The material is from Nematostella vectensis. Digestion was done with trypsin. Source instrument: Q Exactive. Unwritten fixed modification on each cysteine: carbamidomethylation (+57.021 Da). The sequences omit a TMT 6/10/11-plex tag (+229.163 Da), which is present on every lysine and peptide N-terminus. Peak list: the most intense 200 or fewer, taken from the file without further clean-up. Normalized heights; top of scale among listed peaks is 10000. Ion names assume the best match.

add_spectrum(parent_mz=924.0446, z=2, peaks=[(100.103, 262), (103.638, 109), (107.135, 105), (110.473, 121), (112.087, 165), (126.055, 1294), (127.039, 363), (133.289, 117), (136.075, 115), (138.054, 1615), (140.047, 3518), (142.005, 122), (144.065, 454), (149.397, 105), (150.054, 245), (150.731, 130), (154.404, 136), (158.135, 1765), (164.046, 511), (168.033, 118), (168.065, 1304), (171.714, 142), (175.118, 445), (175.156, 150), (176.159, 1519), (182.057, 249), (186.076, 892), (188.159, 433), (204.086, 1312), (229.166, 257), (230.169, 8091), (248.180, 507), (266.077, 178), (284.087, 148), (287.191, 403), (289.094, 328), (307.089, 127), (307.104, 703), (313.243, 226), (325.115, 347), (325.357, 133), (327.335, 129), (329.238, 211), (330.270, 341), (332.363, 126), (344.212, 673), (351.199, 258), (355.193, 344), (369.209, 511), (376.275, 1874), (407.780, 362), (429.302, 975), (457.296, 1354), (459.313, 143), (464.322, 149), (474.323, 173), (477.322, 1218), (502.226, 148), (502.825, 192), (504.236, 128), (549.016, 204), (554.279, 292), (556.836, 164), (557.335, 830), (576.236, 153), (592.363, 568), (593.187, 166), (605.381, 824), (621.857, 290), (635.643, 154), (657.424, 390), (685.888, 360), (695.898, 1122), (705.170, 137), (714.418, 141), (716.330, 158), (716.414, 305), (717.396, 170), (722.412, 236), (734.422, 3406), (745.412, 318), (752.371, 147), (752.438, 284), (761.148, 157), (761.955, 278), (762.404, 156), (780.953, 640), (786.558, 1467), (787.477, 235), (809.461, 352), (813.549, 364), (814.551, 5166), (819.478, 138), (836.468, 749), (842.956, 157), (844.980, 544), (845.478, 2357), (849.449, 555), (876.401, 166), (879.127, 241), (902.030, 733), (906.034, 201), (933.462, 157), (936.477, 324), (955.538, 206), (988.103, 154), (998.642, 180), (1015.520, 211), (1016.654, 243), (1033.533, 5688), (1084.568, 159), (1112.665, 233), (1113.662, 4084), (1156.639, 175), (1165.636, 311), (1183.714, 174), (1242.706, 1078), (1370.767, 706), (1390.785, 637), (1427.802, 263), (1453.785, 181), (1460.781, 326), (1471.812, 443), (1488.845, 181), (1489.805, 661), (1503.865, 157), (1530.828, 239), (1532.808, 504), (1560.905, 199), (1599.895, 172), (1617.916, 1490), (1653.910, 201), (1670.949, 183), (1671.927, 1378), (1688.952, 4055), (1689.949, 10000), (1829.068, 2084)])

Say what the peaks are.
mz,ion
376.275,y1
477.322,y2
605.381,y3
734.422,y4
849.449,y5
936.477,y6
1033.533,y7
1390.785,y8
695.898,y8²⁺
1503.865,y9
752.438,y9²⁺
1560.905,y10
780.953,y10²⁺
287.191,b1
344.212,b2
457.296,b3
814.551,b4
998.642,b6
1113.662,b7
557.335,b7²⁺
1242.706,b8
621.857,b8²⁺
1370.767,b9
685.888,b9²⁺
1471.812,b10
459.313,y2-H2O
716.414,y4-H2O
717.396,y4-NH3
1015.520,y7-H2O
429.302,a3
786.558,a4
230.169,intact tag

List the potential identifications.
GGIKPSDEQTK
How sure: 0.99